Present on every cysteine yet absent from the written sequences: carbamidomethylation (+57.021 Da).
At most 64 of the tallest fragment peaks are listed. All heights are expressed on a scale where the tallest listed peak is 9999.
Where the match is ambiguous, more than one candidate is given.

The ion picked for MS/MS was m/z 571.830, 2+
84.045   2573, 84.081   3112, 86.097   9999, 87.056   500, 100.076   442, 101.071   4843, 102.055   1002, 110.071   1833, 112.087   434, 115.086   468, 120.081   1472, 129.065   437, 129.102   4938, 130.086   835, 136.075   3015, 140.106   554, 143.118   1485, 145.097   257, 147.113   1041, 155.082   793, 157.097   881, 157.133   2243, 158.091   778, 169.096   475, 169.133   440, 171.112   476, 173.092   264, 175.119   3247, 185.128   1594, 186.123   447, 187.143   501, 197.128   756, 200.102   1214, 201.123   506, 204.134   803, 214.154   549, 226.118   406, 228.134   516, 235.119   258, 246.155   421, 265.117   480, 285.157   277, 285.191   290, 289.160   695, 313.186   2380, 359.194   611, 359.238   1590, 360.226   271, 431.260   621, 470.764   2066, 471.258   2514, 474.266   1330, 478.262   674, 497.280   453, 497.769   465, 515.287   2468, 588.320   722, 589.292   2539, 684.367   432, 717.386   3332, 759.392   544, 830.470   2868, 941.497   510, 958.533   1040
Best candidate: LAQLKDDLAR 0.99
Formula: C49H87N15O16; Calculated mass: 1141.6455 Da; Neutral mass: 1141.645 Da
Peak labels: 84.045 Imm-Q-NH3; 84.081 Imm-K-NH3; 86.097 Imm-L/I; 101.071 Imm-Q; 112.087 Imm-R-NH3; 157.133 a2; 158.091 y1-NH3; 175.119 y1; 185.128 b2; 200.102 int(AQ); 246.155 y2; 285.191 a3; 313.186 b3; 359.194 y6++; 359.238 y3; 470.764 y8-H2O++; 471.258 y8-NH3++; 474.266 y4; 515.287 y9++; 589.292 y5; 717.386 y6; 830.470 y7; 941.497 y8-NH3; 958.533 y8

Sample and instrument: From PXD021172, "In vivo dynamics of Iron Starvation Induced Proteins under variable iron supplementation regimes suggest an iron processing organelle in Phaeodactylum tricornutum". The sample was obtained from Phaeodactylum tricornutum. Sample details: material: cells. The protein sample was treated with trypsin for digestion. Tandem mass spectra were obtained on Q Exactive Plus.